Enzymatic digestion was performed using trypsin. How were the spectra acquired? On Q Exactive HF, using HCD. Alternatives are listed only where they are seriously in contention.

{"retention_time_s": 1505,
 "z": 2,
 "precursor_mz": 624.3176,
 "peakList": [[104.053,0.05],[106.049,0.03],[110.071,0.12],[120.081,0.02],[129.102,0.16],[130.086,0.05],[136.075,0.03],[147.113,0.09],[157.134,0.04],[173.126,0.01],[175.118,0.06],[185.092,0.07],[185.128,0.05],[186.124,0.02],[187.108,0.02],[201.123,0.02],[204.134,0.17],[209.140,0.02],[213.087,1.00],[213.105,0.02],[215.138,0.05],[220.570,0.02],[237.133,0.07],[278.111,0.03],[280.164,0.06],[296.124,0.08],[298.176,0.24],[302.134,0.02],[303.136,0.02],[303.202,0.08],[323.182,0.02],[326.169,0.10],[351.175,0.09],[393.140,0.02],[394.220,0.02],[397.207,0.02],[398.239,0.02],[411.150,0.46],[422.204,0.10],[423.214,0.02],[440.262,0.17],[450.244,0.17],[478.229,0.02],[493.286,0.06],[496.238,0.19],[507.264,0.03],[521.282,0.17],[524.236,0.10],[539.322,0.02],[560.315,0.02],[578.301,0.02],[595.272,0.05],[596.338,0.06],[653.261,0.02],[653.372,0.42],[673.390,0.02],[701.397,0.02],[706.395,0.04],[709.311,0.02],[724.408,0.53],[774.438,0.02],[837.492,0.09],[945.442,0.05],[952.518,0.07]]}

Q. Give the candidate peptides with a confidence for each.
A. (-17.03)-QSPDIAGGVHVGK
Match confidence: probable, 90%

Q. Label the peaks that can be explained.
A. {"immonium H": 110.071, "y1-18": 129.102, "y1-17": 130.086, "y1": 147.113, "internal-IA-28": 157.134, "internal-SP": 185.092, "internal-IA": 185.128, "y2-18": 186.124, "y2-17": 187.108, "y2": 204.134, "internal-VH-28": 209.140, "internal-PD": 213.087, "internal-VH": 237.133, "b3-18": 278.111, "b3": 296.124, "y3": 303.202, "internal-PDI": 326.169, "internal-GGVH": 351.175, "b4-18": 393.140, "internal-PDIA": 397.207, "b4": 411.150, "y4": 440.262, "a5": 496.238, "b5": 524.236, "b6": 595.272, "y7": 653.372, "b8": 709.311, "y8": 724.408, "y9": 837.492, "b10": 945.442, "y10": 952.518}

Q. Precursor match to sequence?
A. The calculated value is m/z 624.3226, and the resulting error is -8.0 ppm.

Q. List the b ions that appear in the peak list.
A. b3, b4, b5, b6, b8 and b10.

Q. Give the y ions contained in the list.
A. y1, y2, y3, y4, y7, y8, y9 and y10.

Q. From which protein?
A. methionine adenosyltransferase (PCOR1329_LOCUS9940, A0ABN9Q9A3, Prorocentrum cordatum), residues 165 to 177; number of other genes with the same peptide: 17.